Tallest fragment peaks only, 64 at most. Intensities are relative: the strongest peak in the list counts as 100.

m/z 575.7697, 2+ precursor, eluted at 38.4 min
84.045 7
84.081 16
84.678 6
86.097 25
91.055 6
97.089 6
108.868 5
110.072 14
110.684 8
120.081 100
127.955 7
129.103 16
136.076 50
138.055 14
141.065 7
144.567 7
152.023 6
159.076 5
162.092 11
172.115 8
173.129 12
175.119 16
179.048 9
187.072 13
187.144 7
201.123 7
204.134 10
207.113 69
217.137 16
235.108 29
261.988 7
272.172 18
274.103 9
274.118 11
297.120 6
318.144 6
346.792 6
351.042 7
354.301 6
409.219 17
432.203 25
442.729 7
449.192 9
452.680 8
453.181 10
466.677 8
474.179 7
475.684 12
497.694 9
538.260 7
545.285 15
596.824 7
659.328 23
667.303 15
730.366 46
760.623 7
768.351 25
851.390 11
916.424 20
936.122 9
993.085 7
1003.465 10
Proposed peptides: {"FSGEANLC[+57.0215]PR": 0.99}
Modified residues: carbamidomethylation on C8 | Precursor error: +1.0 ppm | Bonds covered: 8 of 9 | Observed mass: 1149.525 Da | Residues whose order the peaks leave open: G3-E4
Fragment matches: 175.119 y1, 272.172 y2, 432.203 y3, 545.285 y4, 659.328 y5, 730.366 y6, 916.424 y8, 1003.465 y9, 235.108 b2, 274.118 b3-18, 207.113 a2, 159.076 internal GE-28, 187.072 internal GE, 274.103 internal SGE, 84.045 imm(E-18), 86.097 imm(L/I), 120.081 imm(F)

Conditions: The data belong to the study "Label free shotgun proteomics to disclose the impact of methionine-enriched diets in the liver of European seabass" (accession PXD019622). Derived from Dicentrarchus labrax. Experimental condition: material: liver; time: 85 days of feeding. Enzymatic digestion was performed using trypsin. Instrument = Q Exactive.